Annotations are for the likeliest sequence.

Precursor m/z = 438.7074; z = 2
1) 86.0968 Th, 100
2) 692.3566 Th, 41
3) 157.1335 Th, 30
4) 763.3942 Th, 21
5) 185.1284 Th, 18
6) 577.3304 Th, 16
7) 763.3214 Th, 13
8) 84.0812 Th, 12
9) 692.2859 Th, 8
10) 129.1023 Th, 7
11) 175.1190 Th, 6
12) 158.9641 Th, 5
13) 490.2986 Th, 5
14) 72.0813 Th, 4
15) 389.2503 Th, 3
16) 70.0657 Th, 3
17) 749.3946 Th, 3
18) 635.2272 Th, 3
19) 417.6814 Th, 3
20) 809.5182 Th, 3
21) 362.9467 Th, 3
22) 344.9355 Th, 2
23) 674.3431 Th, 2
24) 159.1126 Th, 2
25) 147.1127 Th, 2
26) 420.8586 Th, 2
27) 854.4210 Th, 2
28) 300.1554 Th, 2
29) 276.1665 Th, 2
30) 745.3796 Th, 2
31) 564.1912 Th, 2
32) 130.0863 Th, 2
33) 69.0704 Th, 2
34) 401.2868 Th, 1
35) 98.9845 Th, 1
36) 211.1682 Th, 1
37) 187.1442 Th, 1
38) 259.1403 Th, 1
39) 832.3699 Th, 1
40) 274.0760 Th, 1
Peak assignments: 84.0812 imm(K-NH3), 86.0968 imm(L/I), 129.1023 y_1-H2O+, 130.0863 y_1-NH3+, 147.1127 y_1+, 157.1335 a_2+, 185.1284 b_2+, 692.2859 y_6+, 763.3214 y_7+
Peptide: IAGYDTSK plus a sodium ion in place of a proton (+21.982 Da), site not determined (0.40)

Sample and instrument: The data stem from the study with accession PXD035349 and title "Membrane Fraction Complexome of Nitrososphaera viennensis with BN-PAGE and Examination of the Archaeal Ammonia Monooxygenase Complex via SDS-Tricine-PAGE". Material from Nitrososphaera viennensis EN76 was analysed. Sample details: strain: EN76; material: membrane fraction; medium: freshwater medium with ammonium chloride and pyruvate; setting: continuous bioreactor culture; extract: n-dodecyl-beta-D-maltoside solubilised membrane proteins, gel bands. enzyme=trypsin. The experiment used Q Exactive HF as its mass spectrometer. The software merged each recognised isotope cluster into one peak at charge 1.